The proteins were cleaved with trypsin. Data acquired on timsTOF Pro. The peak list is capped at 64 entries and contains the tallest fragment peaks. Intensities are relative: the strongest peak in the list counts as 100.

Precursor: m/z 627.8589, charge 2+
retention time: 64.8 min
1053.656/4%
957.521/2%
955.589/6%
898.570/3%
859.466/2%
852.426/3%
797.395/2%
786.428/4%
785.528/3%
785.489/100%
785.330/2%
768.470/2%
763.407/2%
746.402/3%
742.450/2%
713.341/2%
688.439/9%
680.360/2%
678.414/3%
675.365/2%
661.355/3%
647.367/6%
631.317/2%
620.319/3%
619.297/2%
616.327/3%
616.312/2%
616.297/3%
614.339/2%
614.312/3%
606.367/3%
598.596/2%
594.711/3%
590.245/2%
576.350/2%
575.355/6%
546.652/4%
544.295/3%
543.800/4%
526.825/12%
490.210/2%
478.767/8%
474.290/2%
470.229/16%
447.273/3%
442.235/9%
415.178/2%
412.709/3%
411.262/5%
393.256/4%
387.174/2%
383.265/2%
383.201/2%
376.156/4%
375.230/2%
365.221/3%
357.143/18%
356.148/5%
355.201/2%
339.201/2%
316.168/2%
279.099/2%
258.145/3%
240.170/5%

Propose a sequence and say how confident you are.
SDPGIPITVLSR - very high, 99%

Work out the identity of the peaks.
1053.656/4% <?>
957.521/2% <?>
955.589/6% <y9>
898.570/3% <y8>
859.466/2% <?>
852.426/3% <?>
797.395/2% <?>
786.428/4% <?>
785.528/3% <?>
785.489/100% <y7>
785.330/2% <?>
768.470/2% <y7-NH3>
763.407/2% <b8-H2O>
746.402/3% <?>
742.450/2% <?>
713.341/2% <?>
688.439/9% <y6>
680.360/2% <b7>
678.414/3% <?>
675.365/2% <?>
661.355/3% <?>
647.367/6% <?>
631.317/2% <?>
620.319/3% <?>
619.297/2% <?>
616.327/3% <?>
616.312/2% <?>
616.297/3% <?>
614.339/2% <?>
614.312/3% <?>
606.367/3% <?>
598.596/2% <?>
594.711/3% <?>
590.245/2% <?>
576.350/2% <?>
575.355/6% <y5>
546.652/4% <?>
544.295/3% <?>
543.800/4% <?>
526.825/12% <y10^2>
490.210/2% <?>
478.767/8% <?>
474.290/2% <?>
470.229/16% <b5>
447.273/3% <?>
442.235/9% <?>
415.178/2% <?>
412.709/3% <?>
411.262/5% <internal PITV>
393.256/4% <?>
387.174/2% <?>
383.265/2% <?>
383.201/2% <?>
376.156/4% <?>
375.230/2% <y3>
365.221/3% <internal PGIP>
357.143/18% <b4>
356.148/5% <?>
355.201/2% <?>
339.201/2% <?>
316.168/2% <?>
279.099/2% <?>
258.145/3% <?>
240.170/5% <?>

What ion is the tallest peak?
The ion at m/z 785.489 is y7, corresponding to the last 7 residues (PITVLSR), charge 1+.

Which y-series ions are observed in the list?
y3, y5, y6, y7, y8, y9 and y10.

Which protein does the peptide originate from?
Tyrosine-protein kinase JAK1 (JAK1, P23458), residues 738 to 749.

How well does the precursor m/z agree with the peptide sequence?
A theoretical m/z of 627.8563 puts the error at +4.2 ppm.